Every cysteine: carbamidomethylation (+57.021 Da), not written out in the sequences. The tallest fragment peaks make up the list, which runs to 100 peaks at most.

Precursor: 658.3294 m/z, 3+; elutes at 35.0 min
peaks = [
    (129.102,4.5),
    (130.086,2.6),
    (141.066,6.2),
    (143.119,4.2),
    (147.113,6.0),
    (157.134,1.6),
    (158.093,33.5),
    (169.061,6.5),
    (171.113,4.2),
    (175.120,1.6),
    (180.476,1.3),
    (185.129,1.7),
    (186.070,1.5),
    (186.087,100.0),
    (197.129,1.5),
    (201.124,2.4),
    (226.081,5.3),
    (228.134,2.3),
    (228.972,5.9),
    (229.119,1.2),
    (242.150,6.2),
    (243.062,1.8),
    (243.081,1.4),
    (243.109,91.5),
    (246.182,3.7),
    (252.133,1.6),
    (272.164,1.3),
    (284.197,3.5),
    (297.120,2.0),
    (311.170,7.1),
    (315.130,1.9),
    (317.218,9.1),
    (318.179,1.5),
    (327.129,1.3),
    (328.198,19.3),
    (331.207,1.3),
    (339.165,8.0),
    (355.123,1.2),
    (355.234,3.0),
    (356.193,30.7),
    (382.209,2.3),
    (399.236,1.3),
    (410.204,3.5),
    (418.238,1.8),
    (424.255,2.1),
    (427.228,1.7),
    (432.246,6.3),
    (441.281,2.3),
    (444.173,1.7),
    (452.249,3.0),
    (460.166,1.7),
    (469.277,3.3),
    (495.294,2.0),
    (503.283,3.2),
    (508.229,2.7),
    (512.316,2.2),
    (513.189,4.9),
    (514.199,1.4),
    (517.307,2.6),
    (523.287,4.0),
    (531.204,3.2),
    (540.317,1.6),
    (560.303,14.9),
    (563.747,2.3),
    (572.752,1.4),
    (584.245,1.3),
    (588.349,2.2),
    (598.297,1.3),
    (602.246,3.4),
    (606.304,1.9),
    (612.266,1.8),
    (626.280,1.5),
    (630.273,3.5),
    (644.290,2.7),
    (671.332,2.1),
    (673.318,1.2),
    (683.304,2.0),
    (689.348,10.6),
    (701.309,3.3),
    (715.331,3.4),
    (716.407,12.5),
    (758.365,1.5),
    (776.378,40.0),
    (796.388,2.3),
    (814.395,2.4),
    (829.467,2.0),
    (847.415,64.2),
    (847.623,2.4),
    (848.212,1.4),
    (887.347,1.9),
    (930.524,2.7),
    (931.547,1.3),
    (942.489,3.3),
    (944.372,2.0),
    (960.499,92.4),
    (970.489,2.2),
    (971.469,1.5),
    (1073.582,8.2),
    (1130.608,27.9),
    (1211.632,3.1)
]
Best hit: VESEHSAM(+15.99)GVTLGAAVSGVR
Match probability: 0.90
Explained intensity: 9% | Bond coverage: 11 of 19 | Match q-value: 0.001 | Precursor neutral mass: 1971.966 Da
Peaks accounted for:
- 158.093: y1-NH3
- 175.120: y1
- 201.124: a2
- 229.119: b2
- 331.207: y3
- 418.238: y4
- 444.173: b8^2
- 517.307: y5
- 563.747: b11-H2O^2
- 572.752: b11^2
- 588.349: y6
- 716.407: y8
- 887.347: b8
- 930.524: y10
- 944.372: b9
Likely co-fragmented peptide: NAGILASEGADAVK, charge 2, m/z 658.35; its peaks: y1 147.113, b2 186.087, b3 243.109, y2 246.182, y3 317.218, b4 356.193, y4 432.246, b5 469.277, y5 503.283, y6 560.303, y7 689.348, y8 776.378, y9 847.415, y10 960.499, y11 1073.582

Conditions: Sample conditions: organism: Metallosphaera javensis; material: whole cells; treatment: none (host monoculture). Digest: trypsin. Recorded with HCD fragmentation (instrument: Orbitrap Exploris 480).